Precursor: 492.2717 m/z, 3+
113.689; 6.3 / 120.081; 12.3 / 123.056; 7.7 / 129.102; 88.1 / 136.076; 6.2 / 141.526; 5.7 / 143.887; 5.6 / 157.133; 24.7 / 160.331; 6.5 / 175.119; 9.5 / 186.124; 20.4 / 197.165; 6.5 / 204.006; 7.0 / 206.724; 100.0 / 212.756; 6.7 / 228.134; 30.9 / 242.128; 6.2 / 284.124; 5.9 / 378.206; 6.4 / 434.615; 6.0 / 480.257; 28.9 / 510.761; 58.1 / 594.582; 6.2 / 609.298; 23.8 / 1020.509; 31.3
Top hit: KLNVPGEKEFTGR (probable, 90%)
Mods: none | Elemental formula: C65H107N19O20 | Theoretical neutral mass: 1473.7940 Da | Error: -0.5 ppm | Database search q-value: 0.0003 | Neutral mass: 1473.793 Da | Order taken from the database: K1-V4, P5-K8, F10-G12
Explained peaks: 510.761 [y9(2+)], 1020.509 [y9], 480.257 [y4], 609.298 [y5], 120.081 [imm F], 175.119 [y1], 284.124 [internal PGE]

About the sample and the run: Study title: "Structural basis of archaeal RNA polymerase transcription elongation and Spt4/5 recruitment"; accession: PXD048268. The sample was sourced from Pyrococcus furiosus. Conditions of this sample: strain: HisOnly; material: His-tag affinity eluate from cell lysate; genotype: plasmid expressing 6xHis-tag only; treatment: pulldown bait: His-tag only (control); time: 12 hours growth; medium: half-strength SME with yeast extract, peptone, pyruvate; setting: 95 °C, anaerobic. Digest: trypsin. Acquired on Q Exactive HF.